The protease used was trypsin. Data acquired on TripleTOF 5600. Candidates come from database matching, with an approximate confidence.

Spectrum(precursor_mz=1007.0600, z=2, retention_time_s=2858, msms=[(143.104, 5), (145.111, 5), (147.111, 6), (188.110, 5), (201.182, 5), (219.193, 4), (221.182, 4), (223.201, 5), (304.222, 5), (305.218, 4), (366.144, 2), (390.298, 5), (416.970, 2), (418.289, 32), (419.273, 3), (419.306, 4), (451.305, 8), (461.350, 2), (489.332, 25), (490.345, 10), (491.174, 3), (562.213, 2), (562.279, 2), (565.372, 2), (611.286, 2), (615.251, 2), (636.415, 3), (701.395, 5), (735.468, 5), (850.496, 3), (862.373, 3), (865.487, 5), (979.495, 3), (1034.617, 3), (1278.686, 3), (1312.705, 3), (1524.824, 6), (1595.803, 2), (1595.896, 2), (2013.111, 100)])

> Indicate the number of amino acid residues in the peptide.
13 amino acid residues.

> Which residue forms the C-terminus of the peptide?
Lysine [K].

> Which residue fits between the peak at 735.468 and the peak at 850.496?
Gap of 115.028 observed, consistent with residue mass 115.027 for aspartate (D).

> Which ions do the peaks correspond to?
| m/z | ion |
|---|---|
| 565.37 | y2 |
| 735.47 | y4 |
| 850.50 | y5 |
| 1034.62 | y7 |
| 1312.71 | y9 |
| 1595.80 | y12 |
| 418.29 | b1 |
| 489.33 | b2 |
| 979.50 | b6 |
| 390.30 | a1 |
| 2013.11 | precursor |
| 491.17 | int PDYD |
| 562.21 | int PDYDA |

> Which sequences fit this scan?
(itraq8)-LAPDYDALDVANK(itraq8) [99%]